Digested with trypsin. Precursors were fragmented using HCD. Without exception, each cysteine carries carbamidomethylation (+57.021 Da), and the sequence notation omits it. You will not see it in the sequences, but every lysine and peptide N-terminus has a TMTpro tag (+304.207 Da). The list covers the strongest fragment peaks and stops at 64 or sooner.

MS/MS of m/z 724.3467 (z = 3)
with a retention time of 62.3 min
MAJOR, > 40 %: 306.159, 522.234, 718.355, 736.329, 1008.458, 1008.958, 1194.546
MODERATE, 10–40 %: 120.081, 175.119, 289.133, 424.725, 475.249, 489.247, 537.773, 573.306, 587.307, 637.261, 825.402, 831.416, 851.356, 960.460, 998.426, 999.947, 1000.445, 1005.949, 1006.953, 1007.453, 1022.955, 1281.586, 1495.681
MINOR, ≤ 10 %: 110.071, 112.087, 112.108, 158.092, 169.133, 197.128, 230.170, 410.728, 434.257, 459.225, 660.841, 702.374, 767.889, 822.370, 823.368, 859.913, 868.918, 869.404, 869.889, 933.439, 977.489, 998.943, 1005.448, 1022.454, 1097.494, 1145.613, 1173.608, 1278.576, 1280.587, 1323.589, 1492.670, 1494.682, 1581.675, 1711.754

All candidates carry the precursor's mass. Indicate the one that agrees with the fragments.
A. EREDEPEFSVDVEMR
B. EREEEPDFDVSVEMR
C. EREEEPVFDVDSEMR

C

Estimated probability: 0.99
What each peak is: {"y(1)": 175.12, "y(2)": 306.16, "y(4)": 522.23, "y(5)": 637.26, "y(6)": 736.33, "y(7)": 851.36, "y(8)": 998.43, "y(9)": 1097.49, "y(10)": 1194.55, "y(11)": 1323.59, "y(13)": 1581.68, "b(1)": 434.26, "b(4)++": 424.73, "b(5)": 977.49, "b(5)++": 489.25, "b(6)++": 537.77, "b(7)": 1173.61, "b(7)++": 587.31, "b(8)++": 660.84, "b(9)++": 718.36, "b(10)++": 767.89, "b(11)++": 825.40, "b(12)++": 868.92, "b(13)++": 933.44, "y(1)-NH3": 158.09, "y(2)-NH3": 289.13, "b(3)-NH3": 702.37, "b(4)-NH3": 831.42, "b(5)-NH3": 960.46, "b(12)-H2O++": 859.91, "a(7)": 1145.61, "internal PV-CO": 169.13, "internal PV": 197.13, "internal PVFD": 459.23, "imm(R-NH3)": 112.09, "imm(F)": 120.08}